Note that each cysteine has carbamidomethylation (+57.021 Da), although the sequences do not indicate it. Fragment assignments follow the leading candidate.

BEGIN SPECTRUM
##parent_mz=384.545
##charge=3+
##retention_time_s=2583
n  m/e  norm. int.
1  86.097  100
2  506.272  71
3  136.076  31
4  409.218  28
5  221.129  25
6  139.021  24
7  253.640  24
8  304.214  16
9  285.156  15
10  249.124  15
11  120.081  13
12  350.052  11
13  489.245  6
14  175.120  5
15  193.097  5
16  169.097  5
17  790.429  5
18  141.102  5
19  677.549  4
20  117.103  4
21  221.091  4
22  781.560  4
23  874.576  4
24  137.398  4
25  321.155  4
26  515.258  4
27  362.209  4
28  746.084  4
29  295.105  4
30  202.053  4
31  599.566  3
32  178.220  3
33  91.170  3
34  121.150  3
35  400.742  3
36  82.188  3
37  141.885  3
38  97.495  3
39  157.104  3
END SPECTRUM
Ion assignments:
mz,ion
175.120,y1 +R
409.218,y3 +AY
506.272,y4 +P
253.640,y4²⁺
790.429,y7 +GNL
249.124,b2 +TF
362.209,b3 +I
321.155,y2-NH3
489.245,y4-NH3
515.258,b5-H2O
221.129,a2
141.102,internal PA-CO
169.097,internal PA
285.156,internal IGN
86.097,imm L/I
120.081,imm F
136.076,imm Y
Candidates, best first:
1. TFIGNLPAYR [very high]
Formula: C54H82N14O14 | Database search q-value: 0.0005 | Observed mass: 1150.613 Da | Residues whose order the peaks leave open: T1-F2, G4-L6, A8-Y9

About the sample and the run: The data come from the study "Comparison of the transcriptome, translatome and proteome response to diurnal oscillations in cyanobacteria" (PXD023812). The material is from Synechocystis sp. PCC 6803 substr. GT-I. Experimental condition: strain: PCC 6803 substrain GT-I; material: cells; medium: BG-11; setting: turbidostat photobioreactor, artificial day-night light regime, 7% CO2. Enzyme used for proteolysis: trypsin. For these measurements the instrument was Q Exactive HF and fragmentation was done by HCD.